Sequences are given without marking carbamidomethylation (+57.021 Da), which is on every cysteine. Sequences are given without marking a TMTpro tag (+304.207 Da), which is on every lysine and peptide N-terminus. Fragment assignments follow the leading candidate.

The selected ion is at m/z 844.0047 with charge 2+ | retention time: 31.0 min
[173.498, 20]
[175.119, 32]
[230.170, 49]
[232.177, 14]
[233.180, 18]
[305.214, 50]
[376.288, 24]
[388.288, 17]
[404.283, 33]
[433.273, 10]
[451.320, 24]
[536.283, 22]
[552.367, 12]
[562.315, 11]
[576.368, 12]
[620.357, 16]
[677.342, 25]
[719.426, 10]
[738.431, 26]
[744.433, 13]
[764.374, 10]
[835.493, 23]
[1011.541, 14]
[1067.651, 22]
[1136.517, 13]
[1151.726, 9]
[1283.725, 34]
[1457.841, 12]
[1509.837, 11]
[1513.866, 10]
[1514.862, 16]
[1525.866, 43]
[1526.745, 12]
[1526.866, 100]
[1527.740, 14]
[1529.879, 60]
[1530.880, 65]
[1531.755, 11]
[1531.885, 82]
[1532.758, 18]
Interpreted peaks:
- y1, 175.119
- y4, 536.283
- y6, 1067.651
- y8, 1283.725
- b1, 404.283
- b3, 620.357
- b4, 719.426
- b5, 1151.726
- b5++, 576.368
- a1, 376.288
- precursor-NH3++, 835.493
- intact tag, 305.214
Possible peptides:
* VSEVKPTYR (99%)
Elemental formula: C64[13C]14H129N15[15N]4O21; Theoretical neutral mass: 1685.9962 Da; Mass error: -0.8 ppm; Matched intensity: 28%; Backbone bonds with an ion: 5 of 8; Neutral mass: 1685.995 Da

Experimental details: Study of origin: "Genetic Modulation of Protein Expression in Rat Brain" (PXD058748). Sample from Rattus norvegicus. Experimental condition: material: whole brain. The peptides come from proteins digested with trypsin. How were the spectra acquired? On Orbitrap Fusion, using HCD.